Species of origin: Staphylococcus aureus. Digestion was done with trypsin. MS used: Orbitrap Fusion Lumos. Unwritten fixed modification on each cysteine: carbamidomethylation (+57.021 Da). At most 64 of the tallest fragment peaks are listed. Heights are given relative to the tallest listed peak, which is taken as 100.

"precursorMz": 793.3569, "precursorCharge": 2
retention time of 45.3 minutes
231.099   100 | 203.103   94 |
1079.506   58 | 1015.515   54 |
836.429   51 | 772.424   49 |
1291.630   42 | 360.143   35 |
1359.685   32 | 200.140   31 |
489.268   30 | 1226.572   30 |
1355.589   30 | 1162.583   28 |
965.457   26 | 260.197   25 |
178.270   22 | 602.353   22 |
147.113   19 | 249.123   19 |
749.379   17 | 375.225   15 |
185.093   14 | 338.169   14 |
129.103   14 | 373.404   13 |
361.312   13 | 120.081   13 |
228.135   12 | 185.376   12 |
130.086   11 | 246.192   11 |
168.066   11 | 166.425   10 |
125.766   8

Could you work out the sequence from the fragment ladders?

The precursor appears at m/z 793.3569 with charge 2+; its neutral mass is 1584.699 Da.

Reading from the C-terminal end, the y series starts at water plus a proton (19.018):
y1 147.113: +128.095 = K
y2 260.197: +113.084 = L/I
y3 375.225: +115.028 = D
y4 489.268: +114.043 = N
y5 602.353: +113.085 = L/I
y6 749.379: +147.026 = M(+15.99)
y7 836.429: +87.050 = S
y8 965.457: +129.028 = E
y9 1079.506: +114.049 = N
y10 1226.572: +147.066 = F
Between the last y ion and the whole peptide (MH+): 359.13 = an unassigned stretch

b ions: N-terminus first, starting mass one proton (1.007):
b2 231.099: +230.092 = possibly E + T, or M + V (order not shown)
b3 360.143: +129.044 = E

Sequence with mass gaps: [230.092]EFNESM[Oxidation]LNDLK. L is written for L/I.

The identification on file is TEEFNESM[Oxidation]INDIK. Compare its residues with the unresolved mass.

TE accounts for the 230.092 gap (calc. 230.090).
Peptide mass: 1584.698 Da (calculated).

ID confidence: very strong, 99%
Fragment matches: 120.081 imm(F), 129.103 y1-H2O, 130.086 y1-NH3, 147.113 y1, 200.140 internal IN-CO, 203.103 a2, 228.135 internal IN, 231.099 b2, 260.197 y2, 360.143 b3, 375.225 y3, 489.268 y4, 602.353 y5, 749.379 y6, 772.424 y7-CH4SO, 836.429 y7, 965.457 y8, 1079.506 y9, 1162.583 y10-CH4SO, 1226.572 y10